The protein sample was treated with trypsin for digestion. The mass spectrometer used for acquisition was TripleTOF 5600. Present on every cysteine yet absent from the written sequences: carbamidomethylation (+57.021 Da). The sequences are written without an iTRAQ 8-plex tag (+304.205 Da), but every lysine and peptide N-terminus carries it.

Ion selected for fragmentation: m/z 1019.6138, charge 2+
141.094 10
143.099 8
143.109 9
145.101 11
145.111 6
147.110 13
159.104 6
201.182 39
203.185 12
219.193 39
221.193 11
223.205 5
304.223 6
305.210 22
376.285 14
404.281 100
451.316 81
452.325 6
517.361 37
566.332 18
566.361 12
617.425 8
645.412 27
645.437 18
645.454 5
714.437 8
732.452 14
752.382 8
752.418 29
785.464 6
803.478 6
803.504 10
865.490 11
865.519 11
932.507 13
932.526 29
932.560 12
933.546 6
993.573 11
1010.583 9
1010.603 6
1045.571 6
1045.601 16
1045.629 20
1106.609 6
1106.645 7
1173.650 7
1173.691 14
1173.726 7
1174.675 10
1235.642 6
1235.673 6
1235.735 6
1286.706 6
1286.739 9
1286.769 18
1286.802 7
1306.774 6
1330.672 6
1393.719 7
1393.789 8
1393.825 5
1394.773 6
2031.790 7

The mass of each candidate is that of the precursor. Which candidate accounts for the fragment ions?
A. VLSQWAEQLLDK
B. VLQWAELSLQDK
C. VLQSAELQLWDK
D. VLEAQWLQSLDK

VLQSAELQLWDK, choice C. Number of matched b and y ions: 4 for A, 5 for B, 16 for C and 3 for D.

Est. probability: 99%
Peak identities: 305.210 is intact tag | 376.285 is a1 | 404.281 is b1 | 451.316 is y1 | 517.361 is b2 | 617.425 is a3 | 645.412 is b3 | 714.437 is b4-18 | 732.452 is b4 | 752.418 is y3 | 803.504 is b5 | 865.519 is y4 | 932.526 is b6 | 993.573 is y5 | 1010.583 is precursor-18(2+) | 1045.629 is b7 | 1106.645 is y6 | 1173.691 is b8 | 1235.673 is y7 | 1286.769 is b9 | 1393.789 is y9